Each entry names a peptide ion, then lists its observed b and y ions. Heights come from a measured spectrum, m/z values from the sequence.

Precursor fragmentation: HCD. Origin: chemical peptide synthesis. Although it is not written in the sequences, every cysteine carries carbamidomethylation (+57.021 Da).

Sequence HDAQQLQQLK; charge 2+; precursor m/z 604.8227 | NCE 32
147.113;34.0 [y1] 253.093;100.0 [b2] 260.197;26.0 [y2] 290.627;7.0 [b5²⁺] 315.203;3.0 [y5²⁺] 324.130;16.0 [b3]
347.169;18.0 [b6²⁺] 388.255;16.0 [y3] 411.199;14.0 [b7²⁺] 452.189;22.0 [b4] 475.228;12.0 [b8²⁺] 516.314;14.0 [y4]
531.770;2.0 [b9²⁺] 580.247;34.0 [b5] 629.398;17.0 [y5] 693.331;36.0 [b6] 757.457;12.0 [y6] 821.390;32.0 [b7]
885.515;14.0 [y7] 949.449;30.0 [b8] 956.552;55.0 [y8] 1062.533;11.0 [b9] 1071.579;55.0 [y9]

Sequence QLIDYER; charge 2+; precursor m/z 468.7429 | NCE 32
175.119;26.0 [y1] 242.150;6.0 [b2] 304.162;10.0 [y2] 348.172;2.0 [y5²⁺] 355.234;1.0 [b3] 467.225;69.0 [y3]
582.252;100.0 [y4] 695.336;87.0 [y5] 808.420;10.0 [y6]

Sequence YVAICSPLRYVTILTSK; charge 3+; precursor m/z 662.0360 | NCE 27
147.113;1.1 [y1] 234.145;2.1 [y2] 263.139;20.2 [b2] 334.176;8.5 [b3] 335.193;2.1 [y3] 448.277;2.1 [y4]
645.893;2.1 [y11²⁺] 662.408;3.2 [y6] 689.409;4.3 [y12²⁺] 769.424;20.2 [y13²⁺] 825.966;14.9 [y14²⁺] 861.485;100.0 [y15²⁺]
911.019;6.4 [y16²⁺]

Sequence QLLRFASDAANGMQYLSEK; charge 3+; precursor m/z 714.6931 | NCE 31
147.113;32.9 [y1] 242.150;14.5 [b2] 276.155;15.8 [y2] 355.234;3.9 [b3] 363.187;100.0 [y3] 449.721;2.6 [y7²⁺]
466.253;31.6 [b8²⁺] 476.271;48.7 [y4] 501.772;30.3 [b9²⁺] 511.335;3.9 [b4] 537.291;5.3 [b10²⁺] 594.312;3.9 [b11²⁺]
622.823;29.0 [b12²⁺] 639.335;80.3 [y5] 729.441;11.8 [b6] 767.393;77.6 [y6] 816.473;18.4 [b7] 894.423;9.2 [y16²⁺]
898.434;30.3 [y7] 931.500;79.0 [b8] 950.965;13.2 [y17²⁺] 955.455;80.3 [y8] 1002.537;50.0 [b9] 1069.498;65.8 [y9]
1073.574;54.0 [b10] 1140.535;18.4 [y10] 1187.617;5.3 [b11] 1244.638;7.9 [b12]

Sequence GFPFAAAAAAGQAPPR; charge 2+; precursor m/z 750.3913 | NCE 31
175.119;11.0 [y1] 205.097;3.0 [b2] 272.172;6.0 [y2] 302.150;15.0 [b3] 369.224;66.0 [y3] 440.262;19.0 [y4]
449.218;8.0 [b4] 520.255;20.0 [b5] 568.320;7.0 [y5] 591.293;20.0 [b6] 625.342;56.0 [y6] 648.346;27.0 [y14²⁺]
662.330;14.0 [b7] 696.379;61.0 [y7] 733.367;20.0 [b8] 767.416;83.0 [y8] 804.404;8.0 [b9] 838.453;93.0 [y9]
875.441;6.0 [b10] 909.490;100.0 [y10] 980.527;83.0 [y11] 1051.564;54.0 [y12] 1060.521;2.0 [b12] 1131.558;3.0 [b13]
1198.633;15.0 [y13] 1295.686;8.0 [y14]

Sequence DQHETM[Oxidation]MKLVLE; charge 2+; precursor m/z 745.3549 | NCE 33
148.060;81.5 [y1] 244.093;22.2 [b2] 261.145;100.0 [y2] 379.642;7.4 [b6²⁺] 381.152;66.7 [b3] 509.210;11.1 [b8²⁺]
510.194;46.3 [b4] 565.752;94.4 [b9²⁺] 611.242;22.2 [b5] 615.286;29.6 [b10²⁺] 623.812;18.5 [y10²⁺] 758.277;50.0 [b6]
889.318;53.7 [b7] 1017.413;22.2 [b8] 1130.497;7.4 [b9]

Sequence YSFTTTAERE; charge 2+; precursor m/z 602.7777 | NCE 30
251.103;43.0 [b2] 303.148;2.0 [y5²⁺] 304.162;11.0 [y2] 398.171;4.0 [b3] 404.196;2.0 [y7²⁺] 433.204;12.0 [y3]
477.730;4.0 [y8²⁺] 499.219;6.0 [b4] 504.241;30.0 [y4] 605.289;56.0 [y5] 706.337;94.0 [y6] 772.351;2.0 [b7]
807.384;100.0 [y7] 954.453;72.0 [y8] 1041.485;44.0 [y9]

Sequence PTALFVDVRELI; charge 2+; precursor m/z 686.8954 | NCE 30
132.102;3.0 [y1] 199.108;27.0 [b2] 270.145;66.0 [b3] 383.229;39.0 [b4] 530.297;17.0 [b5] 564.806;11.0 [b10²⁺]
621.348;9.0 [b11²⁺] 629.398;59.0 [y5] 744.425;42.0 [y6] 843.493;59.0 [y7] 990.562;100.0 [y8] 1103.646;34.0 [y9]
1128.605;3.0 [b10] 1174.683;51.0 [y10] 1275.731;24.0 [y11]

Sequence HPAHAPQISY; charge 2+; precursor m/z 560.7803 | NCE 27
182.081;18.0 [y1] 235.119;8.0 [b2] 257.630;2.0 [b5²⁺] 269.113;33.0 [y2] 306.156;6.0 [b3] 370.185;100.0 [b7²⁺]
382.197;5.0 [y3] 426.727;40.0 [b8²⁺] 443.215;5.0 [b4] 470.243;33.0 [b9²⁺] 492.251;4.0 [y9²⁺] 510.256;1.0 [y4]
514.252;21.0 [b5] 607.309;11.0 [y5] 611.305;4.0 [b6] 678.346;4.0 [y6] 739.363;31.0 [b7] 852.448;21.0 [b8]
886.442;1.0 [y8] 939.480;3.0 [b9] 983.495;12.0 [y9]

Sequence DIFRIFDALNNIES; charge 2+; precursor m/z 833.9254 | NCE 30
106.050;10.0 [y1] 229.118;19.0 [b2] 235.092;18.0 [y2] 348.177;7.0 [y3] 376.187;8.0 [b3] 489.756;15.0 [b8²⁺]
532.288;31.0 [b4] 546.298;22.0 [b9²⁺] 603.319;38.0 [b10²⁺] 645.372;11.0 [b5] 660.341;64.0 [b11²⁺] 689.346;5.0 [y6]
716.883;27.0 [b12²⁺] 792.440;26.0 [b6] 907.467;56.0 [b7] 978.504;83.0 [b8] 1091.588;100.0 [b9] 1205.631;50.0 [b10]
1319.674;75.0 [b11] 1432.758;23.0 [b12]

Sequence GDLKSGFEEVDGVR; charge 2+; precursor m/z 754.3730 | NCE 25
175.119;4.0 [y1] 286.140;3.0 [b3] 331.209;24.0 [y3] 414.235;7.0 [b4] 446.236;4.0 [y4] 501.267;10.0 [b5]
545.304;5.0 [y5] 558.288;3.0 [b6] 611.807;32.0 [y11²⁺] 668.349;100.0 [y12²⁺] 674.347;8.0 [y6] 705.357;4.0 [b7]
725.862;2.0 [y13²⁺] 803.389;12.0 [y7] 834.399;2.0 [b8] 950.458;8.0 [y8] 963.442;2.0 [b9] 1007.479;31.0 [y9]
1062.510;2.0 [b10] 1094.511;81.0 [y10] 1177.537;10.0 [b11] 1222.606;6.0 [y11] 1333.627;2.0 [b13]

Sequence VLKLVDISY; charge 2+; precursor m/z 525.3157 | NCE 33
182.081;100.0 [y1] 213.160;10.0 [b2] 269.113;81.0 [y2] 334.721;3.0 [b6²⁺] 341.255;11.0 [b3] 434.779;2.0 [b8²⁺]
454.339;20.0 [b4] 553.407;15.0 [b5] 668.434;39.0 [b6] 781.518;18.0 [b7] 837.472;17.0 [y7] 868.550;8.0 [b8]
950.556;6.0 [y8]